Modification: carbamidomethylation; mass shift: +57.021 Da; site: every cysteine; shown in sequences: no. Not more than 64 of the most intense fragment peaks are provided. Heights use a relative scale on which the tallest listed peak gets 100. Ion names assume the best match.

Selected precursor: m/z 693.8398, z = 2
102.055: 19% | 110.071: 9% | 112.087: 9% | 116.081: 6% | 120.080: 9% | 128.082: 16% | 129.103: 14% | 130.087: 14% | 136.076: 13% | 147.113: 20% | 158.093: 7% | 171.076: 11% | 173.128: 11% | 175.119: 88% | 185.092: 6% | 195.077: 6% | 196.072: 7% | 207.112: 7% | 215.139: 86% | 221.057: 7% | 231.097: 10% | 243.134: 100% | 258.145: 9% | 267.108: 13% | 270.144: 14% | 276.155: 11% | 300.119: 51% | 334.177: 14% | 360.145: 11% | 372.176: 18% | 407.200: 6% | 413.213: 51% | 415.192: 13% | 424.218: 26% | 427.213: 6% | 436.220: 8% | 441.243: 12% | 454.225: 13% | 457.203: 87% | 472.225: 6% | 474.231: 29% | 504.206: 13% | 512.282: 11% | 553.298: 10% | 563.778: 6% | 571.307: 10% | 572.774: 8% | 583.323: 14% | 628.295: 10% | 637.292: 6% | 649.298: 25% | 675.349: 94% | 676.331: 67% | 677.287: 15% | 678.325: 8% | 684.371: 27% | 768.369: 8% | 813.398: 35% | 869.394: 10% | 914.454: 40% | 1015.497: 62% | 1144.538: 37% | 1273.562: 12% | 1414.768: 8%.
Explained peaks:
ion	m/z
imm(E)	102.055
imm(H)	110.071
y1-H2O	129.103
y1-NH3	130.087
y1	147.113
a2	215.139
internal-ET	231.097
b2	243.134
y2-H2O	258.145
internal-HE	267.108
y2	276.155
y6-NH3++	334.177
b3	372.176
y3	413.213
y4	512.282
y10-H2O++	563.778
y10++	572.774
y5	583.323
y11-H2O++	628.295
y11++	637.292
y6	684.371
y7	813.398
y8	914.454
y9	1015.497
y10	1144.538
Proposed sequence: IEETTETAVHEK
Confidence: confident
Modified residues: none
Calculated monoisotopic mass: 1385.6674 Da
Intensity explained: 46%
Bond coverage: 11 of 11
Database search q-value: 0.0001
From protein: Titin isoform X1 (ttn.1, A0AC58GHJ4)
Location: 26829-26840
Taxon: Danio rerio
Measured neutral mass: 1385.665 Da
Order taken from the database: none

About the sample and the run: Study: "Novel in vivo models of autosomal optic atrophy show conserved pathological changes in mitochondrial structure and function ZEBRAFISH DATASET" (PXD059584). The sample comes from Danio rerio. Sample details: material: larval heads. Enzyme used for proteolysis: trypsin. MS instrument: Q Exactive. Charge deconvolution was applied to those fragments whose charge was readable.